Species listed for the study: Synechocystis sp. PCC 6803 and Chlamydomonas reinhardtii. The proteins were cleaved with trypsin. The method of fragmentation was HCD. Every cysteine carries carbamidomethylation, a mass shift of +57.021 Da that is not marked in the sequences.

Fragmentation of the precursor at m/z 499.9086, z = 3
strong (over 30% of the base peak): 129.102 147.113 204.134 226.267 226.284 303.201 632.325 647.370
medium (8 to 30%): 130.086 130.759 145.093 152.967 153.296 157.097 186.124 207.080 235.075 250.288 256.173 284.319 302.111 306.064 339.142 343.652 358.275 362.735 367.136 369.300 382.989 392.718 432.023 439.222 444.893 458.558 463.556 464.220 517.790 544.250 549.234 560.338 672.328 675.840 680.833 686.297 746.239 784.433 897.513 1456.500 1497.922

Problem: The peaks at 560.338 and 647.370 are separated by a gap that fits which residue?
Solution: Taking the difference yields 87.032, in agreement with serine (S), residue mass 87.032.

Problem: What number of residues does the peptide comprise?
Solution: Residue count: 15.

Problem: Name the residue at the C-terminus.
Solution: K = lysine.

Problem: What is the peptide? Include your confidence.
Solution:
1. M(ox)SGGDHLHSGTVVGK, probability 99%

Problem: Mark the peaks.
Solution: 147.113 y1, 204.134 y2, 303.201 y3, 560.338 y6, 647.370 y7, 784.433 y8, 392.718 y8^2, 897.513 y9, 517.790 y10^2, 632.325 y13^2, 675.840 y14^2, 235.075 b2, 129.102 y1-H2O, 130.086 y1-NH3, 186.124 y2-H2O, 207.080 a2, 157.097 int. VG, 367.136 int. GGDH

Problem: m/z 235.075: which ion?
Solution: The signal at m/z 235.075 is annotated b2: the first 2 residues (MS), charge 1+.